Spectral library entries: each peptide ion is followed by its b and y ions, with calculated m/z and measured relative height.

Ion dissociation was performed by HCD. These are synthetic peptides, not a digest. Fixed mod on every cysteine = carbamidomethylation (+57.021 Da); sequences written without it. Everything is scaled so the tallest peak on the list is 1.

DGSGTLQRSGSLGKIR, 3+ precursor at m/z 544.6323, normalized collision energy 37
* 173.056 -> 0.34 = b2
* 175.119 -> 0.57 = y1
* 237.163 -> 0.03 = y4++
* 260.088 -> 0.07 = b3
* 288.203 -> 0.10 = y2
* 293.705 -> 0.03 = y5++
* 317.109 -> 0.02 = b4
* 337.221 -> 0.01 = y6++
* 365.732 -> 0.01 = y7++
* 416.298 -> 0.03 = y3
* 473.319 -> 0.37 = y4
* 487.299 -> 0.24 = y9++
* 551.328 -> 0.55 = y10++
* 586.404 -> 0.07 = y5
* 607.870 -> 0.78 = y11++
* 658.394 -> 0.49 = y12++
* 673.436 -> 0.07 = y6
* 686.905 -> 1.00 = y13++
* 729.389 -> 0.02 = b15++
* 730.421 -> 0.64 = y14++
* 758.931 -> 0.27 = y15++
* 817.489 -> 0.12 = y8

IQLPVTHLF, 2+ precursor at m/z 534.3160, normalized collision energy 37
* 166.086 -> 0.05 = y1
* 242.150 -> 1.00 = b2
* 355.234 -> 0.06 = b3
* 357.203 -> 0.09 = y6++
* 416.229 -> 0.23 = y3
* 517.277 -> 0.17 = y4
* 616.345 -> 0.05 = y5
* 713.398 -> 0.36 = y6
* 826.482 -> 0.15 = y7

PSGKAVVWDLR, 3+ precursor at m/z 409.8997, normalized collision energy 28
* 175.119 -> 0.09 = y1
* 185.092 -> 0.06 = b2
* 221.126 -> 0.01 = b5++
* 242.114 -> 0.01 = b3
* 270.661 -> 0.19 = b6++
* 288.203 -> 1.00 = y2
* 295.158 -> 0.04 = y4++
* 320.195 -> 0.08 = b7++
* 344.692 -> 0.06 = y5++
* 370.208 -> 0.12 = b4
* 403.230 -> 0.35 = y3
* 413.235 -> 0.03 = b8++
* 441.246 -> 0.12 = b5
* 470.748 -> 0.07 = b9++
* 493.793 -> 0.04 = y8++
* 522.303 -> 0.06 = y9++
* 540.314 -> 0.22 = b6
* 565.819 -> 0.35 = y10++
* 589.309 -> 0.90 = y4
* 639.382 -> 0.10 = b7
* 688.378 -> 0.37 = y5
* 787.446 -> 0.12 = y6
* 858.483 -> 0.16 = y7

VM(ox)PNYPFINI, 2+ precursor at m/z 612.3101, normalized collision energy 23
* 132.102 -> 0.21 = y1
* 246.145 -> 0.73 = y2
* 247.111 -> 0.21 = b2
* 359.229 -> 0.24 = y3
* 603.350 -> 0.49 = y5
* 621.270 -> 0.82 = b5
* 865.391 -> 0.70 = b7
* 977.509 -> 0.23 = y8
* 978.475 -> 1.00 = b8

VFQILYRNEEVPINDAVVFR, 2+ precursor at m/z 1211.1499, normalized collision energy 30
* 175.119 -> 0.23 = y1
* 322.187 -> 0.06 = y2
* 375.203 -> 0.11 = b3
* 421.256 -> 0.04 = y3
* 488.287 -> 0.05 = b4
* 591.361 -> 1.00 = y5
* 1030.568 -> 0.32 = y9
* 1129.636 -> 0.23 = y10
* 1163.621 -> 0.18 = b9
* 1292.663 -> 0.19 = b10
* 1391.732 -> 0.27 = b11
* 1501.765 -> 0.07 = y13
* 1830.938 -> 0.30 = b15

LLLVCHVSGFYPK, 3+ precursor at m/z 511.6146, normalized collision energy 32
* 147.113 -> 0.12 = y1
* 227.175 -> 0.60 = b2
* 244.166 -> 1.00 = y2
* 340.259 -> 0.04 = b3
* 407.229 -> 0.13 = y3
* 467.743 -> 0.21 = y8++
* 547.758 -> 0.52 = y9++
* 554.297 -> 0.02 = y4
* 597.292 -> 0.26 = y10++
* 611.319 -> 0.09 = y5
* 645.339 -> 0.01 = b11++
* 653.834 -> 0.48 = y11++
* 698.351 -> 0.31 = y6
* 710.376 -> 0.15 = y12++
* 797.419 -> 0.22 = y7
* 835.486 -> 0.03 = b7
* 934.478 -> 0.20 = y8
* 1094.509 -> 0.15 = y9
* 1193.577 -> 0.02 = y10

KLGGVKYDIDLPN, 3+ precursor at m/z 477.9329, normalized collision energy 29
* 133.061 -> 0.23 = y1
* 230.114 -> 1.00 = y2
* 242.186 -> 0.04 = b2
* 299.208 -> 0.02 = b3
* 343.198 -> 0.02 = y3
* 356.229 -> 0.01 = b4
* 373.732 -> 0.01 = b7++
* 431.245 -> 0.10 = b8++
* 455.298 -> 0.11 = b5
* 458.225 -> 0.01 = y4
* 487.787 -> 0.16 = b9++
* 545.301 -> 0.69 = b10++
* 583.393 -> 0.04 = b6
* 601.843 -> 0.33 = b11++
* 650.369 -> 0.02 = b12++
* 746.456 -> 0.01 = b7
* 861.483 -> 0.06 = b8
* 974.567 -> 0.05 = b9
* 1089.594 -> 0.11 = b10
* 1202.678 -> 0.01 = b11

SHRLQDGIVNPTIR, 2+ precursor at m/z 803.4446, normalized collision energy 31
* 175.119 -> 0.29 = y1
* 225.098 -> 0.12 = b2
* 288.203 -> 0.02 = y2
* 381.199 -> 0.08 = b3
* 486.303 -> 0.08 = y4
* 503.775 -> 0.02 = b9++
* 560.797 -> 0.09 = b10++
* 600.346 -> 0.03 = y5
* 622.342 -> 0.03 = b5
* 659.847 -> 0.03 = b12++
* 691.399 -> 0.07 = y12++
* 699.415 -> 0.03 = y6
* 737.369 -> 0.97 = b6
* 869.520 -> 1.00 = y8
* 907.474 -> 0.03 = b8
* 984.547 -> 0.04 = y9
* 1006.543 -> 0.03 = b9
* 1112.606 -> 0.04 = y10
* 1120.586 -> 0.18 = b10
* 1225.690 -> 0.13 = y11
* 1431.770 -> 0.07 = b13

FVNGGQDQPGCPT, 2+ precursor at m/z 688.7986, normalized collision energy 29
* 120.066 -> 0.04 = y1
* 217.118 -> 1.00 = y2
* 247.144 -> 0.03 = b2
* 361.187 -> 0.04 = b3
* 377.149 -> 0.05 = y3
* 531.223 -> 0.21 = y5
* 846.374 -> 0.10 = b8
* 1160.479 -> 0.05 = b11

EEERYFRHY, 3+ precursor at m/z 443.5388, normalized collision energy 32
* 182.081 -> 1.00 = y1
* 319.140 -> 0.13 = y2
* 354.153 -> 0.13 = b5++
* 471.241 -> 0.14 = y6++
* 475.241 -> 0.19 = y3
* 505.738 -> 0.16 = b7++
* 535.762 -> 0.33 = y7++
* 574.268 -> 0.12 = b8++
* 600.283 -> 0.29 = y8++
* 622.310 -> 0.14 = y4
* 707.299 -> 0.12 = b5

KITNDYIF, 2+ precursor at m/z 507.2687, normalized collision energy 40
* 166.086 -> 1.00 = y1
* 242.186 -> 0.05 = b2
* 279.170 -> 0.05 = y2
* 343.234 -> 0.07 = b3
* 457.277 -> 0.05 = b4
* 572.304 -> 0.46 = b5
* 735.367 -> 0.14 = b6